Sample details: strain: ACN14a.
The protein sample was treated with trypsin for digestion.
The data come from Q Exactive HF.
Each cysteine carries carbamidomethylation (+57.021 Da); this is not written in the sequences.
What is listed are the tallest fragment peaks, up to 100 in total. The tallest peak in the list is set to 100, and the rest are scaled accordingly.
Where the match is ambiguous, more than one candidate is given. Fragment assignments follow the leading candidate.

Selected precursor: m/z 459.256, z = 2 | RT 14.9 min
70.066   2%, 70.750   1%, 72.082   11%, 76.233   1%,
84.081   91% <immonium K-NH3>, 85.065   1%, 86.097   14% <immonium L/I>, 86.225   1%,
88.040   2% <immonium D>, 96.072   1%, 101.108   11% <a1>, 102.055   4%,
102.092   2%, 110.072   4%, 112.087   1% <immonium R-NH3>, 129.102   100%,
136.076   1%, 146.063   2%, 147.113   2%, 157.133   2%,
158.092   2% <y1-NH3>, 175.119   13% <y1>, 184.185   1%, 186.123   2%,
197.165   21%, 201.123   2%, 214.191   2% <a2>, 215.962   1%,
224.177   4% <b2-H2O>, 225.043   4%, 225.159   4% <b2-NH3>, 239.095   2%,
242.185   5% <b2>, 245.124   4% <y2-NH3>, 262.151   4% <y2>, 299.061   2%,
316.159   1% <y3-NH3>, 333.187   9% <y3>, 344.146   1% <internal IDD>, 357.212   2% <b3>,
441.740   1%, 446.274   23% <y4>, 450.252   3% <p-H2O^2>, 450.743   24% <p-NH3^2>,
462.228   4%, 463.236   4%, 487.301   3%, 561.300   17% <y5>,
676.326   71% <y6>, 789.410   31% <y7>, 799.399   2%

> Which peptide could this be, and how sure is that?
KIDDLASR (99%)

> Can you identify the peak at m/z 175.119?
The annotation at m/z 175.119 is y1, which stands for the last residue (R), charge 1+.